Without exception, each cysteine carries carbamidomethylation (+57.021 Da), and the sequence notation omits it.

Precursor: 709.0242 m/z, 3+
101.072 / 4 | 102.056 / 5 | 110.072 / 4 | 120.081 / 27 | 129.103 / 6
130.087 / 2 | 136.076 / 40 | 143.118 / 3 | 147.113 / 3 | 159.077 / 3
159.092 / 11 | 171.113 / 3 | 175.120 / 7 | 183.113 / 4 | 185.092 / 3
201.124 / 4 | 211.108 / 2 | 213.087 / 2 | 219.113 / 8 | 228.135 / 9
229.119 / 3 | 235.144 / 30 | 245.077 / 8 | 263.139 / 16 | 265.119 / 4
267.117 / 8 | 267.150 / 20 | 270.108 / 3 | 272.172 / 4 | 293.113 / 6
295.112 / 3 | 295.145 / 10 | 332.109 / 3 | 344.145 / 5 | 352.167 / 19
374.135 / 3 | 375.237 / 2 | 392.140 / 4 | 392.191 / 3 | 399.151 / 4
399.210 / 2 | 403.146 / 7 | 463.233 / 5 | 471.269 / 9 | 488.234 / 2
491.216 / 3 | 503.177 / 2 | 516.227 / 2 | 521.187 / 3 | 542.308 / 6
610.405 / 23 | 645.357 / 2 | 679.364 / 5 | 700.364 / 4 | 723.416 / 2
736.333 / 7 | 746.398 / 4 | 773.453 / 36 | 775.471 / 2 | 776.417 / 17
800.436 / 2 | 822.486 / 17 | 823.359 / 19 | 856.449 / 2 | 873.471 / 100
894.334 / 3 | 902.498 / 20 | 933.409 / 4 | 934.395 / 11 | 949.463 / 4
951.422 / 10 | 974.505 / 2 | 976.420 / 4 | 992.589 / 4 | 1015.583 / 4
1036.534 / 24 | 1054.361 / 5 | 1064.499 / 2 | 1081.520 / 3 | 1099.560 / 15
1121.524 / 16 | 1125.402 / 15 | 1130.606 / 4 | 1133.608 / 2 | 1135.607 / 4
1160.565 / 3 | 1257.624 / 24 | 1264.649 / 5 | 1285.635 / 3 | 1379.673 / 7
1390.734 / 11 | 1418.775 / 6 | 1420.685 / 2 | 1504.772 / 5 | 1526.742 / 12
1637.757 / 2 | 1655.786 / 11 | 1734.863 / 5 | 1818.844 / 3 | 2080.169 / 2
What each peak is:
  175.120 y1
  272.172 y2
  610.405 y5
  822.486 y7
  992.589 y9
  1390.734 y13
  1504.772 y14
  1734.863 y16
  949.463 y17++
  228.135 b2
  211.108 b2-NH3
  102.056 imm(E)
  136.076 imm(Y)
Suggested sequence: LNYTENPDGEGLPDPIKPR
Chance of being right: 0.99
Mods: none; Formula: C93H145N25O32; Theoretical neutral mass: 2124.0487 Da; Mass error: +1.0 ppm; Share of listed intensity explained: 16%; Bonds covered: 9 of 18; From protein: Uncharacterized protein (Tb10.389.0720, Q388W4); Residues: 283-301; Precursor neutral mass: 2124.051 Da

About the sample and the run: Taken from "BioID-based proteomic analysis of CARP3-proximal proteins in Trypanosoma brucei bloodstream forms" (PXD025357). The origin of the sample is Trypanosoma brucei. The sample: material: cells; time: bloodstream form. Digestion: trypsin. Acquisition was done on Q Exactive. The software merged each recognised isotope cluster into one peak at charge 1.